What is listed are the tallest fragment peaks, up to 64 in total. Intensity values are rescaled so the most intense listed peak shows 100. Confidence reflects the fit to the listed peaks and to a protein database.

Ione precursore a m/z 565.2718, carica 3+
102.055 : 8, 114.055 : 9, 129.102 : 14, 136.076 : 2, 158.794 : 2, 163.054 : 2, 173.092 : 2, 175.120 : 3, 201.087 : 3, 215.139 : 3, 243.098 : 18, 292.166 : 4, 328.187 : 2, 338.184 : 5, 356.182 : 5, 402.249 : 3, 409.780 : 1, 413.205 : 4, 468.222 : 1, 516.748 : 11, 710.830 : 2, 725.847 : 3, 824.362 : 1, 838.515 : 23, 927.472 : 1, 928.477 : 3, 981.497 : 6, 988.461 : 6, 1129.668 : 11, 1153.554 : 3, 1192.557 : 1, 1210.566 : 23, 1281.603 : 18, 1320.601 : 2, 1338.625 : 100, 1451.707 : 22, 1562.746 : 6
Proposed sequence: (+42.01)-AELGAGGDGHRGGDGAVR [99%]
Formula: C67H108N26O26 | Calculated monoisotopic mass: 1692.7928 Da | Matched intensity: 69% | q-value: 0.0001 | Protein's organism: Homo sapiens
Fragment assignments:
y15	1338.625
y13	1210.566
y16	1451.707
b2	243.098
y14	1281.603
b1	114.055
E immonium	102.055
y10	981.497
y17-H2O	1562.746
b3	356.182
b4	413.205
y12	1153.554
y4	402.249
y1	175.120
y15-H2O	1320.601
a3	328.187
y13-H2O	1192.557

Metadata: The specimen is from Homo sapiens. Enzyme used for proteolysis: trypsin. The data come from Q Exactive Plus. These are deconvoluted peaks, so an ion of higher charge, the precursor included, can appear at its 1+ m/z.